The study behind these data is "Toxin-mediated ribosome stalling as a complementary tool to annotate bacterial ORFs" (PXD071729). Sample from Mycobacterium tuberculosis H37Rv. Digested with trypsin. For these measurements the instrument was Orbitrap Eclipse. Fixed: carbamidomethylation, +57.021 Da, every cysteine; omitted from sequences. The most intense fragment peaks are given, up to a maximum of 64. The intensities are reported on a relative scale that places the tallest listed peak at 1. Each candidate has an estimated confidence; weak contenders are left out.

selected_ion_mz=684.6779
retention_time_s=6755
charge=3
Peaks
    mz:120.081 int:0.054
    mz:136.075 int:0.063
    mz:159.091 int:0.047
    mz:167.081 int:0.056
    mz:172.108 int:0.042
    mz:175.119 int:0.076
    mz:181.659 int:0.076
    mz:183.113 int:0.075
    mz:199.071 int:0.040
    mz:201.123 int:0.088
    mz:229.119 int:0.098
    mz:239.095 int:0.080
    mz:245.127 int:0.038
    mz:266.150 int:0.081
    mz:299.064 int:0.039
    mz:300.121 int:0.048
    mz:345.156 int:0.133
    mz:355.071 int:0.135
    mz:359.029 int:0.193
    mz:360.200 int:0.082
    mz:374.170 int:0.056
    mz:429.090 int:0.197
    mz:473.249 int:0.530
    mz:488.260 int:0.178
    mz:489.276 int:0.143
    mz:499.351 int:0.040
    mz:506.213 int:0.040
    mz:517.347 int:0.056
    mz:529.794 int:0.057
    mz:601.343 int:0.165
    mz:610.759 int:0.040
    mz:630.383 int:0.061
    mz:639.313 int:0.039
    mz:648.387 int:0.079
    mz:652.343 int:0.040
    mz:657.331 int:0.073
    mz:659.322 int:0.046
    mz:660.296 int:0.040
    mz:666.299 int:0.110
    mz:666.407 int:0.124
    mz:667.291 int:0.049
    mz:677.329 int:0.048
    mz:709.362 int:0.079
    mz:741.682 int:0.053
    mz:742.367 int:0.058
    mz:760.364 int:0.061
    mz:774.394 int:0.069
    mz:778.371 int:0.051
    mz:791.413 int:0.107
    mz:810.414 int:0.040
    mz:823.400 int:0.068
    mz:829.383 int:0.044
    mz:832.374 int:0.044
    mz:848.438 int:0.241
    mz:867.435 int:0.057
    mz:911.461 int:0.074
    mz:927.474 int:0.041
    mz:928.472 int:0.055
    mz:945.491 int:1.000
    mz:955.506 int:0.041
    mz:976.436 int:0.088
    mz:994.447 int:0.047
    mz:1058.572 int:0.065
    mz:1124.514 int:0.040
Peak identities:
y1 175.12
y3 360.20
y4 488.26
y5 601.34
y6 791.41
y7 848.44
y8 945.49
y8²⁺ 473.25
y9 1058.57
y9²⁺ 529.79
b5 677.33
b6 778.37
b8 994.45
y6-NH3 774.39
y8-NH3 928.47
b5-H2O 659.32
b6-H2O 760.36
b8-H2O 976.44
internal PGW[Trp->Kynurenin] 345.16
immonium F 120.08
immonium W 159.09
Proposed sequence: WETFLTSELPGW[Trp->Kynurenin]LQANR
Confidence: very likely
Alternatives: none close
Modifications: oxidation to kynurenine on W12; Formula: C94H138N24O28; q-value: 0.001; Protein's organism: Mycobacterium tuberculosis; Order not shown by the fragments: W1-L5, S7-E8, A15-N16